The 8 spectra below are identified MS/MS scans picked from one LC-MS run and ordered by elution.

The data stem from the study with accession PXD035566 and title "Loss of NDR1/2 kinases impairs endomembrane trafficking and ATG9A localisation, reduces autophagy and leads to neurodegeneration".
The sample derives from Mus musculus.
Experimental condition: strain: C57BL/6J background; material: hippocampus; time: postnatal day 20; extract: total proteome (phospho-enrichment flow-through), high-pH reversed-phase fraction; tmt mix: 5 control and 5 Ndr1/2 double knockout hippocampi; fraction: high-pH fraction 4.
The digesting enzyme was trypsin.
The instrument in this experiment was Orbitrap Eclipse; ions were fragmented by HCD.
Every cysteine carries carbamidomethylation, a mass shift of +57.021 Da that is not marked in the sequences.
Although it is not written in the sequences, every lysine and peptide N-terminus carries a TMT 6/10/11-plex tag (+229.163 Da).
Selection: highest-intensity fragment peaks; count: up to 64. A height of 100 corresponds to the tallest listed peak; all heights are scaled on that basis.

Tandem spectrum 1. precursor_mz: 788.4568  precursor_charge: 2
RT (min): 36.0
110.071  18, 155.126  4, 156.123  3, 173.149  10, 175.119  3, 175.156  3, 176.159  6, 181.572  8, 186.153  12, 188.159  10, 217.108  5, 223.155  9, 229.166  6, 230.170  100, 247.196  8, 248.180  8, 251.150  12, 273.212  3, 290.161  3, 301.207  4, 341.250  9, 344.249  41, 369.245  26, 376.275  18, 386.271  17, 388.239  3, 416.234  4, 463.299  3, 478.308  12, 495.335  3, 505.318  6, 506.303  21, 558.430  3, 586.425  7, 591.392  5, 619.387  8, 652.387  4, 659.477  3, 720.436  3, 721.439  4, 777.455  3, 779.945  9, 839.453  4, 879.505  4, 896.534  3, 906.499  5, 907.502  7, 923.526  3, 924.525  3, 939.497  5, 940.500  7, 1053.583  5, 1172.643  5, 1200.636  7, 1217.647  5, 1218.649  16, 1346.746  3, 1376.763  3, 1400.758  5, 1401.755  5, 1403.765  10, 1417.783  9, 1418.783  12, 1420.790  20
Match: RHLTGEFEK at M+1
Conf.: 99%
Other possibilities: none
Mods: only the fixed ones | Formula: C65[13C]8H117N17[15N]2O19
Annotation: {"immonium H": 110.071, "intact tag": 230.170, "y1": 376.275, "b1": 386.271, "a2": 495.335, "y2": 505.318, "b2-NH3": 506.303, "b3-NH3": 619.387, "y3": 652.387, "b4-NH3": 720.436, "b4-NH3 isotope": 721.439, "b5-NH3": 777.455, "b6-NH3": 906.499, "b6-NH3 isotope": 907.502, "b6": 923.526, "b6 isotope": 924.525, "y6": 939.497, "y6 isotope": 940.500}

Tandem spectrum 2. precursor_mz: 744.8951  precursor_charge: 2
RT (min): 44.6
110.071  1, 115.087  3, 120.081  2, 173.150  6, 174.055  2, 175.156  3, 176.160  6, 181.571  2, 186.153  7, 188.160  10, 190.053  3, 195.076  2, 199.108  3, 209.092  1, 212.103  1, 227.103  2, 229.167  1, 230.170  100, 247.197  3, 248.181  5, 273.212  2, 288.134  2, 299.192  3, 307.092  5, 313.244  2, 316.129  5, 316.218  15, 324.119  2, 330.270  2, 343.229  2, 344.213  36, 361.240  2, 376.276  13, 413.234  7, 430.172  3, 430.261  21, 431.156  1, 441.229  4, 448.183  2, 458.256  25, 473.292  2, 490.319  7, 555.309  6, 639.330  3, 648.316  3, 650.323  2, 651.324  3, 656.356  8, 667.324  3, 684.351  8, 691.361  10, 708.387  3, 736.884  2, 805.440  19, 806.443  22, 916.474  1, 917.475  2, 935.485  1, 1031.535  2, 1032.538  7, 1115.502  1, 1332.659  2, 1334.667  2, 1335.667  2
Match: NNPEPW[Dioxidation]NK
Conf.: 90%
Other possibilities: none
Mods: dioxidation on W6 | Formula: C60[13C]8H103N15[15N]2O20
Annotation: {"PE-CO internal": 199.108, "PE-H2O internal": 209.092, "NP internal": 212.103, "PE internal": 227.103, "intact tag": 230.170, "PW[Dioxidation]-CO internal": 288.134, "PW[Dioxidation] internal": 316.129, "a1": 316.218, "b1": 344.213, "y1": 376.276, "PW[Dioxidation]N internal": 430.172, "a2": 430.261, "b2-NH3": 441.229, "b2": 458.256, "y2-NH3": 473.292, "y2": 490.319, "b3": 555.309, "a4": 656.356, "b4-NH3": 667.324, "b4": 684.351, "y3-NH3": 691.361, "y3": 708.387, "y4": 805.440, "y5-H2O": 916.474, "y6": 1031.535}

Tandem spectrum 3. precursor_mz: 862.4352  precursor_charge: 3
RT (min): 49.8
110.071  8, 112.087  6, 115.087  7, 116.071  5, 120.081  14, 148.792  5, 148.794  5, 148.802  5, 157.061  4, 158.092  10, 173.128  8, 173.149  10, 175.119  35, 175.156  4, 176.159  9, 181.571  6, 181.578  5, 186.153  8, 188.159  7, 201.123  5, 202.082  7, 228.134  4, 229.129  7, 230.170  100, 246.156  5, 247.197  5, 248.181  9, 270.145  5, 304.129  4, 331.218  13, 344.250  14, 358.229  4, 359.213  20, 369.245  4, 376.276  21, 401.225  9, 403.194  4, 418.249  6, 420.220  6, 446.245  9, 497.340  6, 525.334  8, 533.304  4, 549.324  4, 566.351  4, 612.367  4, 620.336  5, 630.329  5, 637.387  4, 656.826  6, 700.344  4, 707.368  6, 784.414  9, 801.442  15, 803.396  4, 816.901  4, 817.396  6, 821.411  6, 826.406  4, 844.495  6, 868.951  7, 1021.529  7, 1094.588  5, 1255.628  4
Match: RGVSGDREENSFSLNSSISSAR at M+1
Conf.: 90%
Other possibilities: none
Mods: only the fixed ones | Formula: C102[13C]4H175N34[15N]O40
Annotation: {"immonium R-NH3": 112.087, "immonium F": 120.081, "y1-NH3": 158.092, "y1": 175.119, "y2-NH3": 229.129, "intact tag": 230.170, "y2": 246.156, "b6 2+": 401.225, "y4-NH3": 403.194, "y4": 420.220, "b3-NH3": 525.334, "y5": 533.304, "b4-NH3": 612.367, "y6": 620.336, "b10-NH3 2+": 656.826, "b11-NH3 2+": 700.344, "y7": 707.368, "b6-NH3": 784.414, "b6": 801.442, "y8-H2O": 803.396, "b13-H2O 2+": 816.901, "b13-NH3 2+": 817.396, "y8": 821.411, "y10": 1021.529, "y12": 1255.628}

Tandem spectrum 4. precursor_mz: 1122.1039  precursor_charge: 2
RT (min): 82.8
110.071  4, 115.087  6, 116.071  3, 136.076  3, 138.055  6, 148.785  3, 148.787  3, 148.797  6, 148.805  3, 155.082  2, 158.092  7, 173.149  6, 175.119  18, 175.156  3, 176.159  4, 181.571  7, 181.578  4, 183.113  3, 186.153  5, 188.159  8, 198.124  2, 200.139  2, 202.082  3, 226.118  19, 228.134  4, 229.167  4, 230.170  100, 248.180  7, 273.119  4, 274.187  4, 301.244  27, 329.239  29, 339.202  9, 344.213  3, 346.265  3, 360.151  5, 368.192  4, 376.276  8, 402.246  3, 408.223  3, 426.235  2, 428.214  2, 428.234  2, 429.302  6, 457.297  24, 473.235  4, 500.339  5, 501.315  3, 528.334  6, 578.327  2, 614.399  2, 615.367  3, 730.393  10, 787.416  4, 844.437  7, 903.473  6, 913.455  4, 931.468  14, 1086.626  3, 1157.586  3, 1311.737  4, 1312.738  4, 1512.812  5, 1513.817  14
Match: VQASDGGSPQLSSNALVQVR at M+1
Conf.: 99%
Other possibilities: none
Mods: only the fixed ones | Formula: C91[13C]4H161N28[15N]O33
Annotation: {"y1-NH3": 158.092, "y1": 175.119, "GGS internal": 202.082, "intact tag": 230.170, "SNA internal": 273.119, "y2": 274.187, "a1": 301.244, "b1": 329.239, "PQL internal": 339.202, "SSNA internal": 360.151, "y3": 402.246, "SPQL internal": 426.235, "a2": 429.302, "b2": 457.297, "a3": 500.339, "y4": 501.315, "b3": 528.334, "y5": 614.399, "b4": 615.367, "b5": 730.393, "b6": 787.416, "b7": 844.437, "a8": 903.473, "b8-H2O": 913.455, "b8": 931.468, "y10": 1086.626, "y12": 1311.737, "y12 isotope": 1312.738, "y15": 1512.812, "y15 isotope": 1513.817}

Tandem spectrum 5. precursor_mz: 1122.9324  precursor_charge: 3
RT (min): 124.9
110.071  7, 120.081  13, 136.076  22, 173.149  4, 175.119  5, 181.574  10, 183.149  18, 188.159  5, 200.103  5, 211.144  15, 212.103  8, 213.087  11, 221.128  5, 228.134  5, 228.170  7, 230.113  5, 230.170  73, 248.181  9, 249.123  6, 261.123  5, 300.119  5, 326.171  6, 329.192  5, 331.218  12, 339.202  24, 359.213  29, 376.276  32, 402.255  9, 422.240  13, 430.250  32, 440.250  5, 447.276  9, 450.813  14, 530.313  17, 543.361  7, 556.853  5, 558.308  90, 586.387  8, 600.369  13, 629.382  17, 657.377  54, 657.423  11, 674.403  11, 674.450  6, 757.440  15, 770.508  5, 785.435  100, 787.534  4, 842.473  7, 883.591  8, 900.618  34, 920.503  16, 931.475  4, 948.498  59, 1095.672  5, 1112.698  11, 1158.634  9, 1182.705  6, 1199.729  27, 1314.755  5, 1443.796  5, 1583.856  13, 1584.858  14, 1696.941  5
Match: EAQVQYPLQTFAIGM[Oxidation]EDSPDLLAARK at M+1
Conf.: 98%
Other possibilities: none
Mods: oxidation on M15 | Formula: C144[13C]8H243N35[15N]2O46S
Annotation: {"immonium F": 120.081, "immonium Y": 136.076, "PL-CO internal": 183.149, "AQ internal": 200.103, "PL internal": 211.144, "QT-H2O internal": 212.103, "PD internal": 213.087, "TF-CO internal": 221.128, "QV internal": 228.134, "QT internal": 230.113, "intact tag": 230.170, "TF internal": 249.123, "YP internal": 261.123, "DSP internal": 300.119, "PDL internal": 326.171, "a1": 331.218, "PLQ internal": 339.202, "b1": 359.213, "y1": 376.276, "a2": 402.255, "b2": 430.250, "PLQT internal": 440.250, "y6 2+": 450.813, "a3": 530.313, "y8 2+": 556.853, "b3": 558.308, "y3-NH3": 586.387, "y9 2+": 600.369, "a4": 629.382, "b4": 657.377, "y4-NH3": 657.423, "y4": 674.450, "a5": 757.440, "y5-NH3": 770.508, "b5": 785.435, "y5": 787.534, "y6-NH3": 883.591, "y6": 900.618, "a6": 920.503, "b6-NH3": 931.475, "b6": 948.498, "y8-NH3": 1095.672, "y8": 1112.698, "b8": 1158.634, "y9-NH3": 1182.705, "y9": 1199.729, "y10": 1314.755, "y11": 1443.796, "y13-CH4SO": 1583.856, "y13-CH4SO isotope": 1584.858, "y14-CH4SO": 1696.941}

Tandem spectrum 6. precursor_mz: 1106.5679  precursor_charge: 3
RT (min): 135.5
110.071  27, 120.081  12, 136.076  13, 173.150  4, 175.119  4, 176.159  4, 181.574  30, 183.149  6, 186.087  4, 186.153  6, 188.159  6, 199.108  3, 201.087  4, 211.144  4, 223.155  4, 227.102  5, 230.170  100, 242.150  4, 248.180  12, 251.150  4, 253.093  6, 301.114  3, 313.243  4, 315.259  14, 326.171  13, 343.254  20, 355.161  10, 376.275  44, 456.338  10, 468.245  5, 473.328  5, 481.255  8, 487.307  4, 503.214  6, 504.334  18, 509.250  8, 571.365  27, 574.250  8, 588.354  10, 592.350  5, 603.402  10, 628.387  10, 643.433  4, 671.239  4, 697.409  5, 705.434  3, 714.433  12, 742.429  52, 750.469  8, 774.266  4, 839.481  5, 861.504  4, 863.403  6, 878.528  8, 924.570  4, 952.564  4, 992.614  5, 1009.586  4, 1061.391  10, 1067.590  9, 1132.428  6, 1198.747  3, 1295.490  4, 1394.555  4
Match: LLDGNPLDGQAEVFGSDDDHIQFVQK at M+2
Conf.: 98%
Other possibilities: none
Mods: only the fixed ones | Formula: C141[13C]8H229N35[15N]2O48
Annotation: {"immonium H": 110.071, "immonium F": 120.081, "PL-CO internal": 183.149, "GQ internal": 186.087, "AE internal": 201.087, "PL internal": 211.144, "HI-CO internal": 223.155, "intact tag": 230.170, "IQ internal": 242.150, "HI internal": 251.150, "DH internal": 253.093, "DGQ internal": 301.114, "a1": 315.259, "PLD internal": 326.171, "b1": 343.254, "y1": 376.275, "b2": 456.338, "y2-NH3": 487.307, "y2": 504.334, "b3": 571.365, "y3": 603.402, "b4": 628.387, "a5": 714.433, "b5": 742.429, "y4": 750.469, "b6": 839.481, "y5-NH3": 861.504, "y5": 878.528, "a7": 924.570, "b7": 952.564, "b8": 1067.590}

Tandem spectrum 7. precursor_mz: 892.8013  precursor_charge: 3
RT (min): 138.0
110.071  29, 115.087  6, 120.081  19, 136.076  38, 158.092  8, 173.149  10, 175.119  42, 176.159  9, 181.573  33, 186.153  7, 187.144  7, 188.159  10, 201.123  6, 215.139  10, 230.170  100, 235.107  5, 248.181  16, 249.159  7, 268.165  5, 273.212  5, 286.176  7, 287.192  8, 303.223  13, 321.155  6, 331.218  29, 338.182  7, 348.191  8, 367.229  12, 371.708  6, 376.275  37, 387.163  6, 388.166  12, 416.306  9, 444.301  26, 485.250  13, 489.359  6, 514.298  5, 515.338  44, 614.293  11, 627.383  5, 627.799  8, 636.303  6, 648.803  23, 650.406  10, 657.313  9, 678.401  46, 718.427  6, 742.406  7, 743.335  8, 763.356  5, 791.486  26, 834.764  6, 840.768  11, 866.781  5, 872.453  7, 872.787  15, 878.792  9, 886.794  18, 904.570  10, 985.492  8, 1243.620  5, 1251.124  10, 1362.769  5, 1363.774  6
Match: TLAYIITELDEREREEFYR at M+1
Conf.: 99%
Other possibilities: none
Mods: only the fixed ones | Formula: C117[13C]4H188N29[15N]O38
Annotation: {"immonium F": 120.081, "immonium Y": 136.076, "y1-NH3": 158.092, "y1": 175.119, "IT-CO internal": 187.144, "IT internal": 215.139, "intact tag": 230.170, "AY internal": 235.107, "a1": 303.223, "y2-NH3": 321.155, "b1": 331.218, "y2": 338.182, "LAY internal": 348.191, "a2": 416.306, "b2": 444.301, "y3": 485.250, "b3": 515.338, "y4": 614.293, "y9-NH3 2+": 648.803, "a4": 650.406, "y9 2+": 657.313, "b4": 678.401, "y5": 743.335, "b5": 791.486, "precursor-NH3 3+": 886.794, "b6": 904.570, "b10": 1362.769, "b10 isotope": 1363.774}

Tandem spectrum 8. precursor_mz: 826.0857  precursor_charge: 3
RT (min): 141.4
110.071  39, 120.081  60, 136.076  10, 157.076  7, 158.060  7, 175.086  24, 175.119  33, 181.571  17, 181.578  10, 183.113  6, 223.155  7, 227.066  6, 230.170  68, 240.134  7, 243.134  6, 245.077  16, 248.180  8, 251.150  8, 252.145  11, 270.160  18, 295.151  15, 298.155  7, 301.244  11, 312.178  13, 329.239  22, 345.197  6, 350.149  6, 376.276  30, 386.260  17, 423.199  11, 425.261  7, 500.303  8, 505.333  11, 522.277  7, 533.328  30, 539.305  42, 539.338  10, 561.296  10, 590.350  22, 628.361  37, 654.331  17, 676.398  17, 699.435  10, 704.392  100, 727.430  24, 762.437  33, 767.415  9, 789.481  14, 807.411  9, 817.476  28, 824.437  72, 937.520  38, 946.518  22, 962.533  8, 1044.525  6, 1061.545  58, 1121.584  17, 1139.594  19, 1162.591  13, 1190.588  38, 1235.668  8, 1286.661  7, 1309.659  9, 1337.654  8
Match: VGFGNLEDEFW[Oxidation]LGLDNIHR
Conf.: 90%
Other possibilities: none
Mods: oxidation on W11 | Formula: C110[13C]4H167N28[15N]O33
Annotation: {"immonium H": 110.071, "immonium F": 120.081, "y1": 175.119, "IH-CO internal": 223.155, "ED-H2O internal": 227.066, "intact tag": 230.170, "LE internal": 243.134, "ED internal": 245.077, "IH internal": 251.150, "y2-NH3": 295.151, "a1": 301.244, "y2": 312.178, "b1": 329.239, "FW[Oxidation] internal": 350.149, "b2": 386.260, "y3": 425.261, "a3": 505.333, "y4-NH3": 522.277, "b3": 533.328, "y4": 539.305, "y9-H2O 2+": 561.296, "b4": 590.350, "y5": 654.331, "a5": 676.398, "b5": 704.392, "y6": 767.415, "a6": 789.481, "y7-NH3": 807.411, "b6": 817.476, "y7": 824.437, "y8": 937.520, "b7": 946.518, "b8-NH3": 1044.525, "b8": 1061.545, "y9-H2O": 1121.584, "y9": 1139.594, "a9": 1162.591, "b9": 1190.588, "y10": 1286.661, "a10": 1309.659, "b10": 1337.654}